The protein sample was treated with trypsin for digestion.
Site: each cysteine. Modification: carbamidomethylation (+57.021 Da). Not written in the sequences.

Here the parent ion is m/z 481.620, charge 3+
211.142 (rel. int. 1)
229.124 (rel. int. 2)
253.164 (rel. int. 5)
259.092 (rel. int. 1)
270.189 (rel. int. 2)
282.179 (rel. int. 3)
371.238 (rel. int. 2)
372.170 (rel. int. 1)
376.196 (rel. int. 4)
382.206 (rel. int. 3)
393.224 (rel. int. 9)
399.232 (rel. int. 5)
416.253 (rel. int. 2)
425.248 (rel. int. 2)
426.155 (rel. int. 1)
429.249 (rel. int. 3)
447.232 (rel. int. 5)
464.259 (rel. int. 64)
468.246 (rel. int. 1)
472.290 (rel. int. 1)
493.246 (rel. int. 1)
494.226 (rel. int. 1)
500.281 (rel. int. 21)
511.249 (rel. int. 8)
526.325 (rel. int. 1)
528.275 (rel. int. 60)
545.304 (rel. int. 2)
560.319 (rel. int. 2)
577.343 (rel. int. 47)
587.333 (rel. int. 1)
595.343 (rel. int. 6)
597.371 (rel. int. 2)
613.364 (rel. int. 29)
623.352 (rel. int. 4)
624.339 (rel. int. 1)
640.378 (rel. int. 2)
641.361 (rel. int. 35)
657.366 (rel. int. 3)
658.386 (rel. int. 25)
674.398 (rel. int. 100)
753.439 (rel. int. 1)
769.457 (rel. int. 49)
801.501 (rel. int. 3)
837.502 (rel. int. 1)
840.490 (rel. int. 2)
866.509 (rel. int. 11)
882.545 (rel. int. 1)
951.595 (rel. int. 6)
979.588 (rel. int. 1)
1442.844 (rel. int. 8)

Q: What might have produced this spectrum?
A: LREELKPIAFAR (confident)

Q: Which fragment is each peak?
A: 393.224 y3 | 464.259 y4 | 577.343 y5 | 674.398 y6 | 587.333 y10++ | 270.189 b2 | 399.232 b3 | 528.275 b4 | 641.361 b5 | 769.457 b6 | 866.509 b7 | 979.588 b8 | 376.196 y3-NH3 | 447.232 y4-NH3 | 560.319 y5-NH3 | 657.366 y6-NH3 | 253.164 b2-NH3 | 382.206 b3-NH3 | 511.249 b4-NH3 | 623.352 b5-H2O | 624.339 b5-NH3 | 425.248 b7-NH3++ | 371.238 a3 | 500.281 a4 | 613.364 a5 | 951.595 a8 | 1442.844 precursor | 211.142 internal PI | 259.092 internal EE | 282.179 internal PIA | 429.249 internal PIAF